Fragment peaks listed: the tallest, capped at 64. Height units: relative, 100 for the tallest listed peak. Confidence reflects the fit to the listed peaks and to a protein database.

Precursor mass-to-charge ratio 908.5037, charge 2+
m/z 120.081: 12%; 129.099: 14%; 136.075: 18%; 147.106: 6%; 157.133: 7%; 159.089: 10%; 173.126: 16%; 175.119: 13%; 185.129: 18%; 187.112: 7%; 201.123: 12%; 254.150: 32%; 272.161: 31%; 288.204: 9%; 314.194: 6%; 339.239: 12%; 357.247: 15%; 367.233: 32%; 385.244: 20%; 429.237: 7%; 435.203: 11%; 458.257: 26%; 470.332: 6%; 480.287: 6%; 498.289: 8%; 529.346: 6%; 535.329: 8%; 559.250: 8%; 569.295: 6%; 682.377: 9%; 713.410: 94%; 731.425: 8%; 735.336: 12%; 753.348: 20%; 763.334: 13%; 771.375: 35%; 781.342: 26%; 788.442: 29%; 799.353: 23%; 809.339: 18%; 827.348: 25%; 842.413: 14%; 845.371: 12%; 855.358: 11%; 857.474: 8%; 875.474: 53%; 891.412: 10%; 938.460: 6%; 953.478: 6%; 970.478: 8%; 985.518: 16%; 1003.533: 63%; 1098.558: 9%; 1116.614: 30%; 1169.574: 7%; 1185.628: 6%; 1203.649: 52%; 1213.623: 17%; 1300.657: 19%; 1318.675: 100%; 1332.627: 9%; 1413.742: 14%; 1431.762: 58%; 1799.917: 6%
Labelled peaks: 157.133: a2 | 175.119: y1 | 185.129: b2 | 201.123: int. SI | 254.150: b3-H2O | 272.161: b3 | 288.204: y2 | 357.247: a4 | 367.233: b4-H2O | 385.244: b4 | 429.237: y8-H2O^2 | 529.346: y5 | 682.377: b7-H2O | 731.425: y6 | 788.442: y7 | 875.474: y8 | 985.518: y9-H2O | 1003.533: y9 | 1116.614: y10 | 1185.628: y11-H2O | 1203.649: y11 | 1300.657: y12-H2O | 1318.675: y12 | 1413.742: y13-H2O | 1431.762: y13
Call: LASIIDSLQSGW(ox)AGILR
Estimated probability: 0.90
Mods: oxidation on W12; Formula: C81H134N22O25; Calculated monoisotopic mass: 1814.9890 Da; Explained intensity: 54%; Bonds covered: 13 of 16; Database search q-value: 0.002; Measured neutral mass: 1814.993 Da

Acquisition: Protease used: trypsin.